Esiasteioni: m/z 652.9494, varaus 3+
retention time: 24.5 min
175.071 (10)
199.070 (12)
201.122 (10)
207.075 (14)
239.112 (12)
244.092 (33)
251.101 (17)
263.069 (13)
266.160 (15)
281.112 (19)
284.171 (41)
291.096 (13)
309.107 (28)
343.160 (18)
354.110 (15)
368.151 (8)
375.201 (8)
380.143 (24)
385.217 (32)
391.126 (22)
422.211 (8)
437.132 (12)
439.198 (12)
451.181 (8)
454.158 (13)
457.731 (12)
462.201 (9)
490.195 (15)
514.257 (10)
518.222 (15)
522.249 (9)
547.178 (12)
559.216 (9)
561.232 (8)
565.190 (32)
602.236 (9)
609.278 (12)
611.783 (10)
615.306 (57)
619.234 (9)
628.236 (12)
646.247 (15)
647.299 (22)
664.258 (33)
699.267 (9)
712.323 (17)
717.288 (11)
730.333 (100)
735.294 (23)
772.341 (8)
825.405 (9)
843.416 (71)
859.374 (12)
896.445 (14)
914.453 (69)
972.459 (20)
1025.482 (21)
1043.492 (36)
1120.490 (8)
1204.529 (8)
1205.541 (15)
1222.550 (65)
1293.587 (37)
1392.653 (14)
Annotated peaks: none
Peptide: no confident match

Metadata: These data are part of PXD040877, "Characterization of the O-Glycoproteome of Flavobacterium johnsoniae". Organism of origin: Flavobacterium johnsoniae UW101. Sample details: strain: UW101; material: soluble fraction; extract: SDS-PAGE gel bands, trypsin digest. Protease for the digest: trypsin. Instrument used: Orbitrap Fusion Lumos.